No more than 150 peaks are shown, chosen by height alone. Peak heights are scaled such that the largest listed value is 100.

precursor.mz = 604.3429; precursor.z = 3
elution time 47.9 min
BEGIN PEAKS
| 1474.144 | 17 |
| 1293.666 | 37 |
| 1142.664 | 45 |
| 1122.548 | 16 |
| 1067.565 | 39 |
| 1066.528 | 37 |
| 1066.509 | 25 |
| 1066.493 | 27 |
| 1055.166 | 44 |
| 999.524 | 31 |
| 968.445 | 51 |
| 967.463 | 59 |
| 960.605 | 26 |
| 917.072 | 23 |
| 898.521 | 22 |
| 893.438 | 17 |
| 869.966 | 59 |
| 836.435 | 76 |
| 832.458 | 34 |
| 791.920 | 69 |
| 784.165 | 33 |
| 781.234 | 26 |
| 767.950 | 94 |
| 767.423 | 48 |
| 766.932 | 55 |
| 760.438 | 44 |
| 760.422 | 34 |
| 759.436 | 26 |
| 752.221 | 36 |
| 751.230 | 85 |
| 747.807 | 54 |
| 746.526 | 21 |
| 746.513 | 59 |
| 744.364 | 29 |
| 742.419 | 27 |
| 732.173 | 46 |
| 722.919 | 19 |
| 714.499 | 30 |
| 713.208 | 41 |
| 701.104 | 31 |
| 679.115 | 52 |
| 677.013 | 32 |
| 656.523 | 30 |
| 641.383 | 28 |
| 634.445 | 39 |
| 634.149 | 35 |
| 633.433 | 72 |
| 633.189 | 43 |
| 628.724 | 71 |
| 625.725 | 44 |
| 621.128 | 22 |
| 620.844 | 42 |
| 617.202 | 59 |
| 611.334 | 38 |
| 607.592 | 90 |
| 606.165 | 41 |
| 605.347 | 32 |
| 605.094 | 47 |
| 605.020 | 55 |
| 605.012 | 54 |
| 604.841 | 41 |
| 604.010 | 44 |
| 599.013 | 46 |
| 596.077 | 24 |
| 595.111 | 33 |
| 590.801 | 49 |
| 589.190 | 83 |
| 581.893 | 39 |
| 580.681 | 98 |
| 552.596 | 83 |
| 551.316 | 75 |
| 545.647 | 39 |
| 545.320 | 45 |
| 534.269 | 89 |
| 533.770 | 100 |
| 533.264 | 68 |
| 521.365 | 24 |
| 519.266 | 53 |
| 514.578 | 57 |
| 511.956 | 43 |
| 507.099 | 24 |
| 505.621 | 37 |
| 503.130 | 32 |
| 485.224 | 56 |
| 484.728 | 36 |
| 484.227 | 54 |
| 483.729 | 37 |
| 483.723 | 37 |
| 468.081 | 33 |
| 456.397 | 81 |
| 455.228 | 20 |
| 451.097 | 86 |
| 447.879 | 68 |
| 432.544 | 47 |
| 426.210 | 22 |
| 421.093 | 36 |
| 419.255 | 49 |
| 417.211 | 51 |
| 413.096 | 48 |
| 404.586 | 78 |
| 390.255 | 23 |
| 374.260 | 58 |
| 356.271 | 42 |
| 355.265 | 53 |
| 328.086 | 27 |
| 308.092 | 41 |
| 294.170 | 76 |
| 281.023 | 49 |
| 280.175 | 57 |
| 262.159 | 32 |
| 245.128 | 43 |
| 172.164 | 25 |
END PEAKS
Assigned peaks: 633.433 (y5) | 746.513 (y6) | 960.605 (y8) | 545.320 (y9++) | 759.436 (y13++) | 294.170 (b2) | 426.210 (b7++) | 483.723 (b8++) | 533.264 (b9++) | 766.932 (b13++) | 417.211 (b7-H2O++)
Possible sequences:
1. RHPPFSEDVLLKLFL (probable, 90%)
Mods: none; Elemental formula: C87H135N21O21; Calculated mass: 1810.0141 Da; Explained intensity: 11%; Bond coverage: 7 of 14; From protein: Sorting nexin-8 (Snx8, Q8CFD4); Stretches of unproven order: R1-H2, P3-S6, L11-L13, F14-L15

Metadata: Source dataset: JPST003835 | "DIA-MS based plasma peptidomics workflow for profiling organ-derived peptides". Organism(s): Mus musculus. Sample conditions: material: kidney; extract: endogenous peptide extract. The peptides were measured without protease digestion. The measurements were made on timsTOF HT.